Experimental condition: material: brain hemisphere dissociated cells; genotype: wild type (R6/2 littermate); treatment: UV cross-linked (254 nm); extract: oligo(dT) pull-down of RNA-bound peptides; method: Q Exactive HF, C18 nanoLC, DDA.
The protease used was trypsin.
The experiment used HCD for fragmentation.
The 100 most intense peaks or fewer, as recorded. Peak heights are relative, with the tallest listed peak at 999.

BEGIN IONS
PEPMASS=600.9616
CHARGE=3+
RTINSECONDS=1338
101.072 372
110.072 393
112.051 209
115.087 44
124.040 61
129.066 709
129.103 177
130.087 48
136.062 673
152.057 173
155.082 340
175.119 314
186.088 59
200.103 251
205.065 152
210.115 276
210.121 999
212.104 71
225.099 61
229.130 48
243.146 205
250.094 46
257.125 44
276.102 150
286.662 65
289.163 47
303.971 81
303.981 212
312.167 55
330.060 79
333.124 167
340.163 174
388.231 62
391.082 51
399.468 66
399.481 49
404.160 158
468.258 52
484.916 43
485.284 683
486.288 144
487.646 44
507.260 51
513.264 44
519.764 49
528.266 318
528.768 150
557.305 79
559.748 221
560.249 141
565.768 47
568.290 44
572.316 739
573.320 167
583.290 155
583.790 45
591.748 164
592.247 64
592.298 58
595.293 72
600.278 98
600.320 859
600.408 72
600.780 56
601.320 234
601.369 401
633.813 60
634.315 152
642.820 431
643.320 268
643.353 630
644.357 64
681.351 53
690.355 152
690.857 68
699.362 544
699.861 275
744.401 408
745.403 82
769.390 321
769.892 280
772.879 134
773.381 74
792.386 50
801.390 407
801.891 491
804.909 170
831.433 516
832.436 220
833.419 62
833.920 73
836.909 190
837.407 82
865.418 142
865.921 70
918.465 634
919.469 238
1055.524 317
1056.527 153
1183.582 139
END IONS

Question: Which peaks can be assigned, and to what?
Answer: 101.072 [a2]; 110.072 [imm(H)]; 129.066 [b2]; 175.119 [y1]; 186.088 [internal GAG]; 200.103 [b3]; 205.065 [internal GM(+15.99)]; 225.099 [internal HS]; 229.130 [a4]; 243.146 [y4^2]; 257.125 [b4]; 276.102 [internal AGM(+15.99)]; 286.662 [y5^2]; 289.163 [y2]; 333.124 [internal GAGM(+15.99)]; 340.163 [b5-64]; 388.231 [y3]; 404.160 [b5]; 468.258 [y4-17]; 485.284 [y4]; 486.288 [y4+i]; 528.266 [y10^2]; 528.768 [y10^2+i]; 572.316 [y5]; 573.320 [y5+i]; 583.290 [y11-18^2]; 583.790 [y11-18^2+i]; 592.298 [y11^2]; 633.813 [y12-18^2]; 642.820 [y12^2]; 643.320 [y12^2+i]; 643.353 [y6]; 644.357 [y6+i]; 690.355 [y13-18^2]; 690.857 [y13-18^2+i]; 699.362 [y13^2]; 699.861 [y13^2+i]; 744.401 [y7]; 745.403 [y7+i]; 769.390 [y15-64^2]; 769.892 [y15-64^2+i]; 772.879 [y14^2]; 773.381 [y14^2+i]; 792.386 [y15-18^2]; 801.390 [y15^2]; 801.891 [y15^2+i]; 804.909 [y16-64^2]; 831.433 [y8]; 832.436 [y8+i]; 833.419 [y17-64^2]; 833.920 [y17-64^2+i]; 836.909 [y16^2]; 837.407 [y16^2+i]; 865.418 [y17^2]; 865.921 [y17^2+i]; 918.465 [y9]; 919.469 [y9+i]; 1055.524 [y10]; 1056.527 [y10+i]; 1183.582 [y11]

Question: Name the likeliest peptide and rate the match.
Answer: AGAGM(+15.99)ITQHSSTASPVNR
P(correct): 99%